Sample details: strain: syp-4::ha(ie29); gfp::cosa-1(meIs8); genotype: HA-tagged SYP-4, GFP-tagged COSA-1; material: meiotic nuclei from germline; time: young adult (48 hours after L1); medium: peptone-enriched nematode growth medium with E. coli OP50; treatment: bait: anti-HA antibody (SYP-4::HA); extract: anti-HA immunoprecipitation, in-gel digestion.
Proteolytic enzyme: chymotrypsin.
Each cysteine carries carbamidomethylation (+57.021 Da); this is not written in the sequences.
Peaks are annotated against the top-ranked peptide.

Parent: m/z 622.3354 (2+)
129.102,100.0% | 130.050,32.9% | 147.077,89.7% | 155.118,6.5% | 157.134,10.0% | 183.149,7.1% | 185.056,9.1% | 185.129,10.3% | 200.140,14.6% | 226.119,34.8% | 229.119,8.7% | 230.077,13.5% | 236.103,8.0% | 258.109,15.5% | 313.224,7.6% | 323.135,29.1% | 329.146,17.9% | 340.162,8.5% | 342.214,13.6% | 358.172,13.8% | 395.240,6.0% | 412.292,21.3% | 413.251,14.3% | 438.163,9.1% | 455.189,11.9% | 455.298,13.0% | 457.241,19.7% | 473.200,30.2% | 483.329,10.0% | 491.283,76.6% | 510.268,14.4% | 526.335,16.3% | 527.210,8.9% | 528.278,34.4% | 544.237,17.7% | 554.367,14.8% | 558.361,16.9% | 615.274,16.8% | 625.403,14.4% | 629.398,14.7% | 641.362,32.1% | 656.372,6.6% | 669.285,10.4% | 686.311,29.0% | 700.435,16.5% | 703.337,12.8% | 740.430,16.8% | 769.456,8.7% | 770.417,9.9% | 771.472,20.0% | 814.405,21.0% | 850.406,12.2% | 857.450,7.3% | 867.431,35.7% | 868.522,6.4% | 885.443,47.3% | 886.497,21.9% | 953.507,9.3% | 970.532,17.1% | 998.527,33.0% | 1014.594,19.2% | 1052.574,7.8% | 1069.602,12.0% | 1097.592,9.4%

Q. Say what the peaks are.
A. 147.08 is y1, 885.44 is b9, 867.43 is b9-18, 998.53 is b10, 130.05 is y1-17, 473.20 is b4, 686.31 is b7, 886.50 is y9, 412.29 is int(KAIV), 814.41 is b8, 771.47 is y8, 1014.59 is y10, 329.15 is int(DAAA), 544.24 is b5, 970.53 is a10, 558.36 is y5, 615.27 is b6, 700.44 is y7, 258.11 is int(DAA), 629.40 is y6, 200.14 is int(AK), 358.17 is b3, 342.21 is int(AAAK), 230.08 is b2, 1069.60 is a11, 455.19 is b4-18, 669.29 is b7-17, 185.13 is int(AI), 157.13 is int(AI-28), 1097.59 is b11, 527.21 is b5-17, 229.12 is y2-17, 340.16 is b3-18, 313.22 is int(KAI), 857.45 is a9

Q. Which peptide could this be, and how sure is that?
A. DNKDAAAKAIVQ (prob. 0.99)

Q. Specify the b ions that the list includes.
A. b2, b3, b4, b5, b6, b7, b8, b9, b10 and b11.

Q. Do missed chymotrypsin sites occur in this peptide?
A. Zero.

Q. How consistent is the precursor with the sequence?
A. The calculated m/z is 622.3357, so the error is -0.5 ppm.

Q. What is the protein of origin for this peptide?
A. Cytotoxic granule-associated RNA binding protein tiar-1 (tiar-1, Q95QV8), residues 283 to 294.